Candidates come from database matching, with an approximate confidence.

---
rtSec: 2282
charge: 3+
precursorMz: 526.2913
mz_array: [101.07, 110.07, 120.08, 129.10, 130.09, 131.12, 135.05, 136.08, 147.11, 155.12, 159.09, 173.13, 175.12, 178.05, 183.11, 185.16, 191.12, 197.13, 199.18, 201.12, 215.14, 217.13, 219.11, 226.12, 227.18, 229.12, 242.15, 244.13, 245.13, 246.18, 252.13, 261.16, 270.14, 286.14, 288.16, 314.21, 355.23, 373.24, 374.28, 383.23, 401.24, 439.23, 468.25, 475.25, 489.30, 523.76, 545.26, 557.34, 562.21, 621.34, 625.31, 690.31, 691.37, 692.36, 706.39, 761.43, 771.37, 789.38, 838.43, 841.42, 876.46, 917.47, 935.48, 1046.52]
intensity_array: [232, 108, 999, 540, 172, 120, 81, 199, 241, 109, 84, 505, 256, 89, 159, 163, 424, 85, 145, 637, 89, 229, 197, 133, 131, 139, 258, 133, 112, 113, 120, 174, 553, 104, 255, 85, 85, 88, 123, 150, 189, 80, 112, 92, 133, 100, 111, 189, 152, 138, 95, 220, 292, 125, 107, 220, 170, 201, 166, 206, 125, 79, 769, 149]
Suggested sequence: LSSLLQPFSDDKVK
How sure: 0.99
Monoisotopic mass: 1575.8508 Da
Backbone bonds with an ion: 10 of 13
Protein: Ankyrin and armadillo repeat-containing protein (ANKAR, Q7Z5J8)
Location: 338-351
Protein's organism: Homo sapiens
Precursor neutral mass: 1575.852 Da
Fragment ions:
mz,ion
147.11,y1
246.18,y2
374.28,y3
489.30,y4
691.37,y6
838.43,y7
935.48,y8
468.25,y8 2+
201.12,b2
288.16,b3
401.24,b4
129.10,y1-H2O
130.09,y1-NH3
917.47,y8-H2O
1046.52,y9-NH3
523.76,y9-NH3 2+
183.11,b2-H2O
270.14,b3-H2O
383.23,b4-H2O
173.13,a2
373.24,a4
199.18,int(LL-CO)
217.13,int(PF-CO)
226.12,int(QP)
227.18,int(LL)
242.15,int(LQ)
244.13,int(DK)
245.13,int(PF)
314.21,int(SLL)
355.23,int(LLQ)
562.21,int(PFSDD)
690.31,int(PFSDDK)
101.07,imm(Q)
120.08,imm(F)

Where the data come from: The specimen is from Homo sapiens. Experimental condition: material: ejaculated spermatozoa. The data were collected using HCD fragmentation.